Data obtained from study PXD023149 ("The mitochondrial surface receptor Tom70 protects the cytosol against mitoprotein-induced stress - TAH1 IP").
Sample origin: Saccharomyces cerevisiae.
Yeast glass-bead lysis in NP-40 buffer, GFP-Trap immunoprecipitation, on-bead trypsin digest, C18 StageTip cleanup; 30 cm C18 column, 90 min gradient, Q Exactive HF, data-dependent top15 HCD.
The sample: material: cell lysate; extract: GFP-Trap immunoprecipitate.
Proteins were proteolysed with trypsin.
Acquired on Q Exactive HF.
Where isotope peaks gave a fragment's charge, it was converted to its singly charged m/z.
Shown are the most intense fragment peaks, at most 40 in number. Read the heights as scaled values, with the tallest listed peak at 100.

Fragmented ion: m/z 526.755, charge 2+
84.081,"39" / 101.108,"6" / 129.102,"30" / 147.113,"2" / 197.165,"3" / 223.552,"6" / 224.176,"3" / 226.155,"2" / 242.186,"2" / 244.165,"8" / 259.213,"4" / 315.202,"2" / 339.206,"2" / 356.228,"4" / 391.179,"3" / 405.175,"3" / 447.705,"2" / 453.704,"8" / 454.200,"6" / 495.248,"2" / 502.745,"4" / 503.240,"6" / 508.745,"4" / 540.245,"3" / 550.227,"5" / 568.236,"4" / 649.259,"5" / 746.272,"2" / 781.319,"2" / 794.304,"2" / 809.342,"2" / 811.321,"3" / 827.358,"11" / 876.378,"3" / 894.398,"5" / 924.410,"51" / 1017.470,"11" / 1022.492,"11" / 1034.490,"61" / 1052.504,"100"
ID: KLNESQAPK plus a calcium ion in place of two protons (+37.947 Da), site not determined (90%)
Protein: Immunoglobulin G-binding protein A (spa, P38507) | Protein's organism: Staphylococcus aureus
Peak assignments:
84.081,"39" "imm(K-NH3)" / 101.108,"6" "a1" / 129.102,"30" "y1-H2O" / 147.113,"2" "y1" / 197.165,"3" "unassigned" / 223.552,"6" "unassigned" / 224.176,"3" "b2-H2O" / 226.155,"2" "y2-H2O" / 242.186,"2" "b2" / 244.165,"8" "y2" / 259.213,"4" "unassigned" / 315.202,"2" "y3" / 339.206,"2" "b3-NH3" / 356.228,"4" "b3" / 391.179,"3" "unassigned" / 405.175,"3" "b7^2" / 447.705,"2" "unassigned" / 453.704,"8" "b8^2" / 454.200,"6" "y8-NH3^2" / 495.248,"2" "unassigned" / 502.745,"4" "unassigned" / 503.240,"6" "unassigned" / 508.745,"4" "unassigned" / 540.245,"3" "unassigned" / 550.227,"5" "unassigned" / 568.236,"4" "unassigned" / 649.259,"5" "unassigned" / 746.272,"2" "unassigned" / 781.319,"2" "unassigned" / 794.304,"2" "y7-NH3" / 809.342,"2" "b7" / 811.321,"3" "y7" / 827.358,"11" "unassigned" / 876.378,"3" "unassigned" / 894.398,"5" "unassigned" / 924.410,"51" "y8" / 1017.470,"11" "unassigned" / 1022.492,"11" "unassigned" / 1034.490,"61" "unassigned" / 1052.504,"100" "prec"